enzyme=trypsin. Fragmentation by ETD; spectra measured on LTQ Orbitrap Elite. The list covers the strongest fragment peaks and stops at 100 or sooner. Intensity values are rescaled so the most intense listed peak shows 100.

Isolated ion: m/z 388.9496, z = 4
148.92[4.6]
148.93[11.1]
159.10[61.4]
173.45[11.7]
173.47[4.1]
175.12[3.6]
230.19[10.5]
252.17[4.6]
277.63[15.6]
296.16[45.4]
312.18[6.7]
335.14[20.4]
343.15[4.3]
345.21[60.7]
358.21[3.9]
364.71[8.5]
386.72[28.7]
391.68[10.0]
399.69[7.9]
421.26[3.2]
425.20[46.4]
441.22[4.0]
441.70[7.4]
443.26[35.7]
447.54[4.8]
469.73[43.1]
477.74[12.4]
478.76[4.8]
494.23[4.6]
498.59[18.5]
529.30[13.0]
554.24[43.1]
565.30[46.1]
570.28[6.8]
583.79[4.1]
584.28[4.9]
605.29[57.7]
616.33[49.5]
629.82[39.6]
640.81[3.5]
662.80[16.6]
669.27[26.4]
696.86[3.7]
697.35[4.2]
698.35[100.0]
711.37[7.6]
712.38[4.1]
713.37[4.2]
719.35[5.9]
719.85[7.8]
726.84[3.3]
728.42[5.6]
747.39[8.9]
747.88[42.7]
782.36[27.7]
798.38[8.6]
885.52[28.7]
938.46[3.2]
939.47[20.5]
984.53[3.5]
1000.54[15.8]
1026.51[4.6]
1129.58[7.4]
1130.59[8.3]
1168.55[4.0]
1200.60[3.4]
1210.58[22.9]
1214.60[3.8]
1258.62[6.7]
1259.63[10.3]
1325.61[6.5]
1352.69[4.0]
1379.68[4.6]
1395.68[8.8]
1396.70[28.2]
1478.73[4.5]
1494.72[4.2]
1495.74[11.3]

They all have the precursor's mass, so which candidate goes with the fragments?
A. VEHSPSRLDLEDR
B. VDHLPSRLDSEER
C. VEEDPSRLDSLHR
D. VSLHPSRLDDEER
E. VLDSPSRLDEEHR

Pick E, VLDSPSRLDEEHR. How many c and z ions match? 4 for A, 4 for B, 7 for C, 4 for D and 28 for E.

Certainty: high, 99%
Peak assignments: y1 175.12 | y2 312.18 | y3 441.22 | y6 798.38 | z1 159.10 | z2 296.16 | z3 425.20 | z4 554.24 | z4 2+ 277.63 | z5 669.27 | z5 2+ 335.14 | z6 782.36 | z6 2+ 391.68 | z7 938.46 | z7 2+ 469.73 | z10 2+ 605.29 | z11 2+ 662.80 | z12 2+ 719.35 | c2 230.19 | c3 345.21 | c5 529.30 | c6 616.33 | c7 2+ 386.72 | c8 885.52 | c8 2+ 443.26 | c9 1000.54 | c10 1129.58 | c10 2+ 565.30 | c11 1258.62 | c11 2+ 629.82 | c12 1395.68 | c12 2+ 698.35 | z7+H 939.47 | z8+H 1026.51 | z10+H 1210.58 | z11+H 1325.61 | z12 2+ isotope 719.85 | c10 isotope 1130.59 | c11 isotope 1259.63